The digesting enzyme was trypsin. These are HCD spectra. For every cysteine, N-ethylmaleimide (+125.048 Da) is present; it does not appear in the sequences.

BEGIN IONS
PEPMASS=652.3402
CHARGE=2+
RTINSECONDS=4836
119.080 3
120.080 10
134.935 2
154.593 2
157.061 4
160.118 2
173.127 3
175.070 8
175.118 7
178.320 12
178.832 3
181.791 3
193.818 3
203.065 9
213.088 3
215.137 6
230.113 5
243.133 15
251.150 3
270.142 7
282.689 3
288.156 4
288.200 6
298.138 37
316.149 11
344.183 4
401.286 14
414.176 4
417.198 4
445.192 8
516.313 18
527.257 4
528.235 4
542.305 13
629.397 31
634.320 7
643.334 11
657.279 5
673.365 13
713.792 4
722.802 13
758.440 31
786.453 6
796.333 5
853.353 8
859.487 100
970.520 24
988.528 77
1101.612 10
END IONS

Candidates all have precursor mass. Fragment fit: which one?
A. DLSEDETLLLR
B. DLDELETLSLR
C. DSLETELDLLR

Option C. b and y ion matches: 7 for A, 2 for B and 12 for C.

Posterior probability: 0.99
Peak assignments: 175.118 is y1+, 288.200 is y2+, 401.286 is y3+, 516.313 is y4+, 629.397 is y5+, 758.440 is y6+, 859.487 is y7+, 988.528 is y8+, 1101.612 is y9+, 203.065 is b2+, 316.149 is b3+, 445.192 is b4+, 970.520 is y8-H2O+, 542.305 is y9-H2O++, 298.138 is b3-H2O+, 175.070 is a2+, 288.156 is a3+, 417.198 is a4+, 643.334 is p-H2O++, 215.137 is internal-LE-CO, 243.133 is internal-LE, 344.183 is internal-LET